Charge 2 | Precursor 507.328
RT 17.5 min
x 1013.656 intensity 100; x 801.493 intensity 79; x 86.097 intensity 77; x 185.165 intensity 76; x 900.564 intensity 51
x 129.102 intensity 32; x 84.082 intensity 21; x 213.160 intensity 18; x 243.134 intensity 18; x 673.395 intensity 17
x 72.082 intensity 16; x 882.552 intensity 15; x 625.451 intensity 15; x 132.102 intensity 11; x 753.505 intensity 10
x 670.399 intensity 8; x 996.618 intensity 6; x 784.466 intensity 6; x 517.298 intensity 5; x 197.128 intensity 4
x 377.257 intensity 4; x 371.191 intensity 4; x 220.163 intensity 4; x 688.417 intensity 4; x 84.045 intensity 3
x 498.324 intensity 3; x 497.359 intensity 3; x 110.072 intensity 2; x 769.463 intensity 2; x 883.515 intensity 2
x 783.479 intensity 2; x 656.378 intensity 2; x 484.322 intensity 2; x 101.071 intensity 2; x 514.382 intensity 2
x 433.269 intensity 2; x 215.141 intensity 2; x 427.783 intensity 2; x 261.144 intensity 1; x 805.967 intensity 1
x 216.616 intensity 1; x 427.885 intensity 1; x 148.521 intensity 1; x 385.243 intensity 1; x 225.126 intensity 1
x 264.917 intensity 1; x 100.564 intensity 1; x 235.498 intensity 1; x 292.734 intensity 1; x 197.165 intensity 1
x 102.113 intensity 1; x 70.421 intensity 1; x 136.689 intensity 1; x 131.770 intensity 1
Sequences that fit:
1. LVKRKQEL	99%
Mods: none; Chemical formula: C45H84N14O12; Backbone bonds with an ion: 7 of 7; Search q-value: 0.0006; Organism: Homo sapiens; Residues the ladder does not order: none
Assignments:
| m/z | ion |
|---|---|
| 72.082 | imm. V |
| 84.045 | imm. E-H2O |
| 84.082 | imm. K-NH3 |
| 86.097 | imm. L/I |
| 101.071 | imm. Q |
| 132.102 | y1 |
| 185.165 | a2 |
| 213.160 | b2 |
| 243.134 | y2-H2O |
| 261.144 | y2 |
| 371.191 | y3-H2O |
| 377.257 | b6(2+) |
| 433.269 | b7-NH3(2+) |
| 497.359 | b4 |
| 498.324 | precursor-H2O(2+) |
| 517.298 | y4 |
| 625.451 | b5 |
| 656.378 | y5-NH3 |
| 673.395 | y5 |
| 753.505 | b6 |
| 783.479 | y6-H2O |
| 784.466 | y6-NH3 |
| 801.493 | y6 |
| 882.552 | b7 |
| 900.564 | y7 |

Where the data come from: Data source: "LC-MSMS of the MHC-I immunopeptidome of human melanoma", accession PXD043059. Biological source: Homo sapiens. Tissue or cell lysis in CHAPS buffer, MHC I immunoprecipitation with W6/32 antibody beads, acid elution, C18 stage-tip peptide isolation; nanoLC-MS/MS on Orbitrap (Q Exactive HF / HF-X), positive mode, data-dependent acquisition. Recorded for this sample: extract: MHC class I immunoprecipitated peptides. Which protease was used? None; the peptides were measured undigested.